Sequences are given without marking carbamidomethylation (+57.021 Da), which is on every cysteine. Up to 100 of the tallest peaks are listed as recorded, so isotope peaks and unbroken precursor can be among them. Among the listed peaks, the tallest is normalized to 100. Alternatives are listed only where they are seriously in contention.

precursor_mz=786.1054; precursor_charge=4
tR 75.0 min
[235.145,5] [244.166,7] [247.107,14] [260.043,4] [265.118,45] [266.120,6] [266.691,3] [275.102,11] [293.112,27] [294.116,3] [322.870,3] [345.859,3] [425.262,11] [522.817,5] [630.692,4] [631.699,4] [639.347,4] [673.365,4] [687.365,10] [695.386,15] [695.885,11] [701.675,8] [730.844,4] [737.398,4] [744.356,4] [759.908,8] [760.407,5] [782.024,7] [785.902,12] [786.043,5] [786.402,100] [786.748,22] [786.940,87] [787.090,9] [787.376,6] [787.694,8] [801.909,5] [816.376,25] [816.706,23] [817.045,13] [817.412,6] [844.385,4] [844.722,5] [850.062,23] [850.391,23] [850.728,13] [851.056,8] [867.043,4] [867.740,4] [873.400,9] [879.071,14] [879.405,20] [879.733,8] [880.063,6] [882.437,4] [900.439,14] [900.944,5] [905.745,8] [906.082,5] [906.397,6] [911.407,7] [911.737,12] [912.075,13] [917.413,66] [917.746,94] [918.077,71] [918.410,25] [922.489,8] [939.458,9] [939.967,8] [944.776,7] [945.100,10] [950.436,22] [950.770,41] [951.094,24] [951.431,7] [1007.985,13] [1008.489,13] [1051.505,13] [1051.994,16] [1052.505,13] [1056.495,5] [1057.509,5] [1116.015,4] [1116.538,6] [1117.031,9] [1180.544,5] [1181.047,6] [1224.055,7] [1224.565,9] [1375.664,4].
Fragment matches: [(425.262, "y3"), (695.386, "y11²⁺"), (759.908, "y12²⁺"), (817.412, "y13²⁺"), (939.458, "y15²⁺"), (1007.985, "y16²⁺"), (1051.505, "y17²⁺"), (1116.015, "y18²⁺"), (744.356, "y18³⁺"), (1180.544, "y19²⁺"), (1224.055, "y20²⁺"), (816.376, "y20³⁺"), (850.062, "y21³⁺"), (879.071, "y22³⁺"), (917.413, "y23³⁺"), (950.436, "y24³⁺"), (293.112, "b2"), (906.397, "b23³⁺"), (275.102, "b2-H2O"), (265.118, "a2"), (266.120, "a2 isotope"), (294.116, "b2 isotope"), (695.885, "y11²⁺ isotope"), (760.407, "y12²⁺ isotope"), (816.706, "y20³⁺ isotope"), (817.045, "y20³⁺ 2nd isotope"), (850.391, "y21³⁺ isotope"), (850.728, "y21³⁺ 2nd isotope"), (851.056, "y21³⁺ 3rd isotope"), (879.405, "y22³⁺ isotope"), (879.733, "y22³⁺ 2nd isotope"), (880.063, "y22³⁺ 3rd isotope"), (917.746, "y23³⁺ isotope"), (918.077, "y23³⁺ 2nd isotope"), (918.410, "y23³⁺ 3rd isotope"), (939.967, "y15²⁺ isotope"), (950.770, "y24³⁺ isotope"), (1008.489, "y16²⁺ isotope"), (1181.047, "y19²⁺ isotope"), (1224.565, "y20²⁺ isotope")]
Suggested sequence: EYVN(deam)STSEESHDEDEIRPVQQQDLHR (85%) or EYVNSTSEESHDEDEIRPVQQQDLHR at M+1 (5%)
Formula: C129H197N39O53; Calculated monoisotopic mass: 3140.3919 Da; Precursor mass error: +0.2 ppm; Share of listed intensity explained: 57%; Bonds covered: 14 of 25; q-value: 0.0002; Order not shown by the fragments: E1-Y2, D12-E13, I16-D23, L24-R26

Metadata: Species in the dataset: Homo sapiens and Mus musculus. Digested with trypsin. Spectrometer: Q Exactive.